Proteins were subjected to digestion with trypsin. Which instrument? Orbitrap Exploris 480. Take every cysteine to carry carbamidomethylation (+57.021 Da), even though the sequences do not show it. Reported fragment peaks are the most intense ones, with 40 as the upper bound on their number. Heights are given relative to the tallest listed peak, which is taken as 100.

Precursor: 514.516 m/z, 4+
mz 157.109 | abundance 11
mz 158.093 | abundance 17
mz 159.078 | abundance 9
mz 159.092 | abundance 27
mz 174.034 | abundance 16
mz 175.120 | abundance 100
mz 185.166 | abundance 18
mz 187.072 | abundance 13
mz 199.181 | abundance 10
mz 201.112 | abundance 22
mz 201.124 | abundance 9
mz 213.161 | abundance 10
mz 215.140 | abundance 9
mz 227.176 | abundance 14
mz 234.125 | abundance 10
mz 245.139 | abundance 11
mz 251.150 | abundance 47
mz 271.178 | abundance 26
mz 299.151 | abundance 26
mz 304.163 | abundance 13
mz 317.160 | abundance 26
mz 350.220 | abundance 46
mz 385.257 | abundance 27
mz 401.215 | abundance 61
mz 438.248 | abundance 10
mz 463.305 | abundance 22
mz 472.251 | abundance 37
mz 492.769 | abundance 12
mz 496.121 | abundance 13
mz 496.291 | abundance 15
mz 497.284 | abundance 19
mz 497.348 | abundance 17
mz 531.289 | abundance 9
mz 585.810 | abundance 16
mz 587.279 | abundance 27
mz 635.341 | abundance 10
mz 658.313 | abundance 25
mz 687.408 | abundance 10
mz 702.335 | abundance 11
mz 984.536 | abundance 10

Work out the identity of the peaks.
{"157.109": "y1-H2O", "158.093": "y1-NH3", "159.078": "internal-AS", "159.092": "Imm-W", "175.120": "y1", "185.166": "internal-VL-CO", "187.072": "internal-AD", "201.112": "y3^2+", "213.161": "internal-VL", "251.150": "b2", "304.163": "y2", "350.220": "b3", "401.215": "y3", "463.305": "b4", "472.251": "y4", "492.769": "b9^2+", "585.810": "b10^2+", "587.279": "y5", "635.341": "b11^2+", "658.313": "y6", "984.536": "b9"}

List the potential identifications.
LHVLPEASHWVQADAPER - confident, 99%

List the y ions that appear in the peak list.
y1, y2, y3, y4, y5 and y6.